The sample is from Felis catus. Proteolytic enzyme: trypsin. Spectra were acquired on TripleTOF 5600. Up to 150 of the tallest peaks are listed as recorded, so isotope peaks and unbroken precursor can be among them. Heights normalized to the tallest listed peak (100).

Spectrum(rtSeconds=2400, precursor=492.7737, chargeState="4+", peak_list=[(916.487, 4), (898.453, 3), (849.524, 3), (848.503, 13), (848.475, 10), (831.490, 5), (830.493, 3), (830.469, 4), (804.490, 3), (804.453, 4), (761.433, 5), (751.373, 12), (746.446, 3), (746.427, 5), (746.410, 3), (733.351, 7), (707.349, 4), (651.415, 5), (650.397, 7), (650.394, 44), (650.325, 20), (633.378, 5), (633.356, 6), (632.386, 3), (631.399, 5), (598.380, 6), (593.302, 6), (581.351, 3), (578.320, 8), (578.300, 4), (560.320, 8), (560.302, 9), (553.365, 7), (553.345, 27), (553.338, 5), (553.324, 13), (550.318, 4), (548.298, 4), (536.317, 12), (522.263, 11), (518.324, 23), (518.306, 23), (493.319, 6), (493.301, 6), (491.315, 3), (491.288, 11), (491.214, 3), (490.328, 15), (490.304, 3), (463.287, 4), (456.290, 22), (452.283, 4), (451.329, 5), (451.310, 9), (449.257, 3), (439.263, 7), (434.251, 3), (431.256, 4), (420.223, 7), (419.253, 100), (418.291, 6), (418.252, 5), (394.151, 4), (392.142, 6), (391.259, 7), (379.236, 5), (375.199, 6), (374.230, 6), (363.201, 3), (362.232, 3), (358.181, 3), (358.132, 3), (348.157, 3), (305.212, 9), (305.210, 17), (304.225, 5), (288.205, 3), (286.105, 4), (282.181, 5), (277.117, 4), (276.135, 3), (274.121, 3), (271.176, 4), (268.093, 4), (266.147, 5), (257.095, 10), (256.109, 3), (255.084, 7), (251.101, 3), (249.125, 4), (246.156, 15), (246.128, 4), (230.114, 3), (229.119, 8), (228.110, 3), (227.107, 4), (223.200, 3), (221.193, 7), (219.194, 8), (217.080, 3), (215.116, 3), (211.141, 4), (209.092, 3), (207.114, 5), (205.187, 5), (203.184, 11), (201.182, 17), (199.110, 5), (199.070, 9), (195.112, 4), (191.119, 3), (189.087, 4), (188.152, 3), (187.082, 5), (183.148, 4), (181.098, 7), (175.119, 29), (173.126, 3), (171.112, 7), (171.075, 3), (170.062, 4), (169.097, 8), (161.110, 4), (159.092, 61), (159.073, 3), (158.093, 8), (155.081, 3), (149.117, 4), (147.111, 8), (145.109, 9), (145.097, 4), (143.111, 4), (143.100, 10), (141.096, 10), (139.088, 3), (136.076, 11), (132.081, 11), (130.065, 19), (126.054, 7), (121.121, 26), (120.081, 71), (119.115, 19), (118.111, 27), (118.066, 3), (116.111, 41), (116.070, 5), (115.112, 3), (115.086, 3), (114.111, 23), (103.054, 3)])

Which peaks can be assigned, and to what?
175.119 y_1 +R | 288.205 y_2 +L | 456.290 y_4 +PA | 553.345 y_5 +P | 650.397 y_6 +P | 848.503 y_8 +PT | 419.253 b_1 +(itraq8)-N | 518.324 b_2 +V | 631.399 b_3 +L | 746.427 b_4 +D | 158.093 y_1-NH3 | 271.176 y_2-NH3 | 439.263 y_4-NH3 | 536.317 y_5-NH3 | 633.378 y_6-NH3 | 830.493 y_8-H2O | 830.469 b_5-NH3 | 916.487 b_6-H2O | 391.259 a_1 | 490.328 a_2 | 266.147 int(PPA) | 282.181 int(PAL) | 363.201 int(PPPA) | 379.236 int(PPAL) | 159.092 imm W | 305.212 tag ion | 114.111 reporter | 115.112 reporter | 116.111 reporter | 118.111 reporter | 119.115 reporter | 121.121 reporter

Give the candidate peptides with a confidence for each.
(itraq8)-NVLDTSWPTPPPALR
Chance of being right: 0.99

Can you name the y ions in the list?
y1, y2, y4, y5, y6 and y8.

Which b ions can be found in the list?
b1, b2, b3 and b4.